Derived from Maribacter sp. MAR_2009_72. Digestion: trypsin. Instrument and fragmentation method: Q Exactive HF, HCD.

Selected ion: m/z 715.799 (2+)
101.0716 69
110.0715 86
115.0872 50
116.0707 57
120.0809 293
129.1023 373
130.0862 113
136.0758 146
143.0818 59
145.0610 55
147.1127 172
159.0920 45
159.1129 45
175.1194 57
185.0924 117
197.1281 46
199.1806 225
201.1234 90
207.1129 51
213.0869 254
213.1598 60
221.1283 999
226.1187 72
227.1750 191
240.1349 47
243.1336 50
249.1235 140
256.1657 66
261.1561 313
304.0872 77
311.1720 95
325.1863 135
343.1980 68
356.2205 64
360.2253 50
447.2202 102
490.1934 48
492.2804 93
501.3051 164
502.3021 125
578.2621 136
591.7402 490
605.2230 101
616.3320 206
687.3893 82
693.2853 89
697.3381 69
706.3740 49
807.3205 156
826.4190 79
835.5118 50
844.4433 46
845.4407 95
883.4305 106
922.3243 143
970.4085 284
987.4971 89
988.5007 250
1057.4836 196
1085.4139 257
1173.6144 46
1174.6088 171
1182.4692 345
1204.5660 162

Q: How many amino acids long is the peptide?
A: It contains 12 residues.

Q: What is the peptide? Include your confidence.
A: {"TFPDYNDMADNK": "99%"}

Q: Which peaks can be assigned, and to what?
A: imm F = 120.0809, y1-H2O = 129.1023, y1-NH3 = 130.0862, imm Y = 136.0758, y1 = 147.1127, PD-CO internal = 185.0924, PD internal = 213.0869, a2 = 221.1283, b2 = 249.1235, y2 = 261.1561, y4 = 447.2202, PDYN internal = 490.1934, y5 = 578.2621, y10²⁺ = 591.7402, PDYND internal = 605.2230, y6 = 693.2853, y7 = 807.3205, y8 = 970.4085, y9 = 1085.4139, y10 = 1182.4692

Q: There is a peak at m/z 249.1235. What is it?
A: At m/z 249.1235: b2, corresponding to the first 2 residues (TF), charge 1+.

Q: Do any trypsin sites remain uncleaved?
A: The peptide contains none.